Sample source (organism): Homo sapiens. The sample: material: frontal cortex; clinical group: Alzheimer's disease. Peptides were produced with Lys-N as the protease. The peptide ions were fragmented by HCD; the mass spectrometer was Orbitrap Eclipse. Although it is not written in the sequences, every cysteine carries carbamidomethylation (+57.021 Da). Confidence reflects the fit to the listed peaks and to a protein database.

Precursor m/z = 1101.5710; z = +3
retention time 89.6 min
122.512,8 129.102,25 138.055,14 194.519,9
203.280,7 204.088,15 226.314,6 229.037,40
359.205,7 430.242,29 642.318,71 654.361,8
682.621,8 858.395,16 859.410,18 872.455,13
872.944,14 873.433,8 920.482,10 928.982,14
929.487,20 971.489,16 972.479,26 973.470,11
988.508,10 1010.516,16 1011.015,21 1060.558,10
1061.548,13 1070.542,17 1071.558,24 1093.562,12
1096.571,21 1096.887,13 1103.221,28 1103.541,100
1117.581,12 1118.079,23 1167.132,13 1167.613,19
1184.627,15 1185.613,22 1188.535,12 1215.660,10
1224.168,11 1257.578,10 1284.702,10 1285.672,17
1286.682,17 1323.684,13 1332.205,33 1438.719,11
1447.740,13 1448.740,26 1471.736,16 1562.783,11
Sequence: KNRPTSISWDGLDSGKLYTLVLTDPDAPSR (very likely, 90%)
Modifications: none
Chemical formula: C145H232N40O48
Share of listed intensity explained: 23%
Bond coverage: 10 of 29
Protein's organism: Homo sapiens
Labelled peaks: 359.21 is y3, 430.24 is y4, 642.32 is y6, 858.40 is y8, 971.49 is y9, 1060.56 is b19++, 1070.54 is y10, 1167.61 is b10-H2O, 1185.61 is b10, 1284.70 is y12, 1447.74 is y13